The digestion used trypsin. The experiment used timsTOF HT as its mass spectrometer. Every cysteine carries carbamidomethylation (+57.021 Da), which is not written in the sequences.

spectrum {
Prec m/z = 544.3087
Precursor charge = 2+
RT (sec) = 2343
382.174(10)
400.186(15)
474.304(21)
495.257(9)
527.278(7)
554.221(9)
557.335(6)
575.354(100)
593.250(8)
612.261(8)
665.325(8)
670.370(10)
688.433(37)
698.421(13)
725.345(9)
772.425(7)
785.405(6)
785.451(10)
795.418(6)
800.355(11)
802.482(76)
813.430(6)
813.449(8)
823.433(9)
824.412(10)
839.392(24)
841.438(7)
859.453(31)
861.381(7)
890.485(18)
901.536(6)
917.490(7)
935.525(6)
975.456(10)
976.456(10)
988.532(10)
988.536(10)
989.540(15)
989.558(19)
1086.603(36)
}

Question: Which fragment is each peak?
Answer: 474.30 -> y4+ | 575.35 -> y5+ +T | 688.43 -> y6+ +I | 802.48 -> y7+ +N | 901.54 -> y8+ +V | 400.19 -> b4+ | 557.34 -> y5-H2O+ | 785.45 -> y7-NH3+ | 382.17 -> b4-H2O+ | 495.26 -> b5-H2O+

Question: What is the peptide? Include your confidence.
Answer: EGVNITSIVR (0.99)